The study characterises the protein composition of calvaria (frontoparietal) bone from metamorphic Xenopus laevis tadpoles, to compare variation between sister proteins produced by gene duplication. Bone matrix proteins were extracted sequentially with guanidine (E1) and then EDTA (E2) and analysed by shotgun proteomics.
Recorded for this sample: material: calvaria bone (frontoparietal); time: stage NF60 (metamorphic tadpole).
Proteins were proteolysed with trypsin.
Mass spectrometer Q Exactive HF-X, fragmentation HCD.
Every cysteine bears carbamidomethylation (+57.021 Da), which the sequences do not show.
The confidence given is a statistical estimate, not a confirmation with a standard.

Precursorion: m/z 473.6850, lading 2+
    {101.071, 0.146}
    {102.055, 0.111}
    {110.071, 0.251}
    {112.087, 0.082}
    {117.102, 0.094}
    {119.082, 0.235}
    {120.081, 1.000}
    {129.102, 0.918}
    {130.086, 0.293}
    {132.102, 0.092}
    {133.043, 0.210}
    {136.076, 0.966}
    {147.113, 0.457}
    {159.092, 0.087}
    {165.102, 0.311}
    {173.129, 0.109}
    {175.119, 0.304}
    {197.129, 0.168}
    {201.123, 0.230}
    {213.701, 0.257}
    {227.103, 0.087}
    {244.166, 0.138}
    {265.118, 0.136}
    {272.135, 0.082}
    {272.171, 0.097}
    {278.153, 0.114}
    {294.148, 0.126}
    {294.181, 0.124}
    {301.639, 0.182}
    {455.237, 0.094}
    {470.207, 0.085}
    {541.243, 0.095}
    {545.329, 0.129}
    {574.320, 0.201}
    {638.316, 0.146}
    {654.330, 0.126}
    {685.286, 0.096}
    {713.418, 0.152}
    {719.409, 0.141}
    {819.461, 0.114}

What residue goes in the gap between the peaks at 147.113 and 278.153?
The gap amounts to 131.040; the matching residue is methionine (M) at residue mass 131.040.

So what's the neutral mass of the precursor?
It is 945.355 Da, since (m/z − 1.00728) × 2 gives that value.

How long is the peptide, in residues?
A total of 7 residues.

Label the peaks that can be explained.
y1 +K (147.113), y2 +M (278.153), y5 +EDY (685.286), y1-H2O (129.102), y1-NH3 (130.086), imm. E (102.055), imm. C(cam) (133.043), imm. Y (136.076)

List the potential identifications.
TCEDYMK
Probability: 98%
Competing matches: none close